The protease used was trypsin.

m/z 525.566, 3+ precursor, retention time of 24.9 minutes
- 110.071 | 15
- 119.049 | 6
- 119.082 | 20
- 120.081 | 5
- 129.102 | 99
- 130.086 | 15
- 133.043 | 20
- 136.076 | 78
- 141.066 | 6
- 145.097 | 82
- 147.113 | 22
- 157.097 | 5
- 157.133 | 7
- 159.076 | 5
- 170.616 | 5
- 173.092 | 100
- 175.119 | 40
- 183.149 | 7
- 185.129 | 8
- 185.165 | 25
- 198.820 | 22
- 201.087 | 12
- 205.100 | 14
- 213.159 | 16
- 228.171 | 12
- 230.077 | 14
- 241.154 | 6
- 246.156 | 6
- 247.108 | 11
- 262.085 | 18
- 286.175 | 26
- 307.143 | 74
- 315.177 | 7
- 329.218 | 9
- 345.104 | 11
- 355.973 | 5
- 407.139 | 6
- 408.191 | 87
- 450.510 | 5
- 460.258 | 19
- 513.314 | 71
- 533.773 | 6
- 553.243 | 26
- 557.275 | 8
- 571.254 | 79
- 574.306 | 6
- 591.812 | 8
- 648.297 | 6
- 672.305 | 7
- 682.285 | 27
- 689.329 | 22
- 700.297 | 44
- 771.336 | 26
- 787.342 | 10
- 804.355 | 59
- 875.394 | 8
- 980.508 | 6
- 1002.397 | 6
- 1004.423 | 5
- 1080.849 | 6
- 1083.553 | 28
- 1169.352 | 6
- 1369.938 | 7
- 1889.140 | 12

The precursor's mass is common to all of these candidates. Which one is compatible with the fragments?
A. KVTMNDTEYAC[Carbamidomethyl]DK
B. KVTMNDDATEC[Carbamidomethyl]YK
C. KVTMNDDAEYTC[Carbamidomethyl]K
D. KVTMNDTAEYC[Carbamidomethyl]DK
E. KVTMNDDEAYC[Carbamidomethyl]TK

KVTMNDDAEYTC[Carbamidomethyl]K, labeled C. The matched b and y ions number 7 for A, 11 for B, 13 for C, 6 for D and 11 for E.

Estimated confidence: very high
Labelled peaks: 173.092 -> int AE-CO | 129.102 -> y1-H2O | 408.191 -> y3 | 571.254 -> y4 | 136.076 -> imm Y | 307.143 -> y2 | 804.355 -> b7 | 700.297 -> y5 | 682.285 -> y5-H2O | 771.336 -> y6 | 553.243 -> y4-H2O | 689.329 -> b6 | 147.113 -> y1 | 133.043 -> imm C(cam) | 460.258 -> b4 | 262.085 -> int TC[Carbamidomethyl] | 130.086 -> y1-NH3 | 230.077 -> int ND | 201.087 -> int AE | 228.171 -> b2 | 345.104 -> int NDD | 329.218 -> b3 | 557.275 -> b5-NH3 | 875.394 -> b8 | 672.305 -> b6-NH3 | 574.306 -> b5